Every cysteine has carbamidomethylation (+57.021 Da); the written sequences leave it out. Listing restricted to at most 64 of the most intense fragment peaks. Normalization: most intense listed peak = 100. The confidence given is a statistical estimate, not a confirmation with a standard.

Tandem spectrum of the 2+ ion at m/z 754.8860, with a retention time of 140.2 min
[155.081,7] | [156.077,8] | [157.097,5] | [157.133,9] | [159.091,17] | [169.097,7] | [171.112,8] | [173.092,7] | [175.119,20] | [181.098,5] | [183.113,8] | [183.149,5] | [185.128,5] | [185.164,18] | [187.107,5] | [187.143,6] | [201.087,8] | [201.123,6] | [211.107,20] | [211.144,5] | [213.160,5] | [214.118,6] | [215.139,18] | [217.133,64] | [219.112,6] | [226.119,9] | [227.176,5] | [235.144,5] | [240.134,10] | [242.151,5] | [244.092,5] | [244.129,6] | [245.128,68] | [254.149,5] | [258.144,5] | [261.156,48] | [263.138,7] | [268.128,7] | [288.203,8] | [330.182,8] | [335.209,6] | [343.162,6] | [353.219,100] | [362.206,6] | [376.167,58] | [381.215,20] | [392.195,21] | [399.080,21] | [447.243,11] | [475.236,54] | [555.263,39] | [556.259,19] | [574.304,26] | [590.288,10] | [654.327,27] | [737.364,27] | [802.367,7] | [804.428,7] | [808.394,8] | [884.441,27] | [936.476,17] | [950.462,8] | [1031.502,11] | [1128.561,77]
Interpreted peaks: {"y2+": 261.156, "y3+": 392.195, "y4+": 555.263, "y5+": 654.327, "y7+": 884.441, "y8+": 1031.502, "y9+": 1128.561, "b2+": 211.107, "b3+": 268.128, "b4+": 381.215, "y2-NH3+": 244.129, "y9-NH3++": 556.259, "a2+": 183.113, "a3+": 240.134, "a4+": 353.219, "internal VVY": 362.206, "internal PFM": 376.167, "internal PFMV": 475.236, "internal PFMVV": 574.304, "internal PFMVVY": 737.364}
What it could be:
1. [-17.0265]-QVGIPFMVVYMNK - confident, 99%
PTMs: cyclisation to pyroglutamate on the N-terminus; Explained intensity: 56%; Bond coverage: 9 of 12; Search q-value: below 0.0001; Source protein: Elongation factor Tu (tuf1, Q5LMR5); Residues: 120-132; Taxon: Ruegeria pomeroyi; Observed mass: 1507.757 Da; Order taken from the database: Q1-V2, M7-V8, N12-K13

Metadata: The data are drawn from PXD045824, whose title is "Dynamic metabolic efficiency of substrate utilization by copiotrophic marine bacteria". Species in the dataset: Alteromonas macleodii and Ruegeria pomeroyi DSS-3. The sample: strain: DSS-3; material: cells; medium: acetate. Digestion of the proteins employed trypsin. Note that the instrument was Orbitrap Fusion.